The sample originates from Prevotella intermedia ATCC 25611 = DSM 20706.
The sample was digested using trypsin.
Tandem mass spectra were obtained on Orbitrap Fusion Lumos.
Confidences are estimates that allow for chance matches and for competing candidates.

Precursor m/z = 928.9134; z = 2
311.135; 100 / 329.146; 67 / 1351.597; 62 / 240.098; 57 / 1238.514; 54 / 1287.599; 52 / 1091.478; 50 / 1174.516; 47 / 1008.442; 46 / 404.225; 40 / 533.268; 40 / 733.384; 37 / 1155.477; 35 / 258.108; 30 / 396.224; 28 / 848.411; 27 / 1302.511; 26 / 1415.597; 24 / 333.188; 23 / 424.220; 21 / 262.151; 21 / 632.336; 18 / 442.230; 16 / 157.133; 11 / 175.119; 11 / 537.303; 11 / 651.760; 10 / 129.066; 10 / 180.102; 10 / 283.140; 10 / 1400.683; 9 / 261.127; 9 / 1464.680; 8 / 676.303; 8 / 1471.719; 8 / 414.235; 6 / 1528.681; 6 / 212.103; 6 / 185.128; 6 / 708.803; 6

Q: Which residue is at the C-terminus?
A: Arginine (R).

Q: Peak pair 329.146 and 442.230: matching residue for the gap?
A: Delta = 113.084; match: leucine or isoleucine (L/I) (residue mass 113.084).

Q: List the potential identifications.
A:
* EQAILM[Oxidation]M[Oxidation]C[Carbamidomethyl]DTVEAASR (confident, 99%)

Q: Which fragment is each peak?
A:
internal AI-CO 157.133
y(1) 175.119
internal AI 185.128
b(2)-H2O 240.098
b(2) 258.108
internal LM[Oxidation] 261.127
y(2) 262.151
b(3)-H2O 311.135
b(3) 329.146
y(3) 333.188
y(4) 404.225
a(4) 414.235
b(4)-H2O 424.220
b(4) 442.230
y(5) 533.268
b(5)-H2O 537.303
y(6) 632.336
y(11)²⁺ 651.760
y(7) 733.384
y(8) 848.411
y(9) 1008.442
y(10)-CH4SO 1091.478
y(10) 1155.477
y(11)-CH4SO 1238.514
y(11) 1302.511
y(12)-CH4SO 1351.597
y(12) 1415.597
y(13)-CH4SO 1464.680
y(13) 1528.681

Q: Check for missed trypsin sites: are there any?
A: Zero.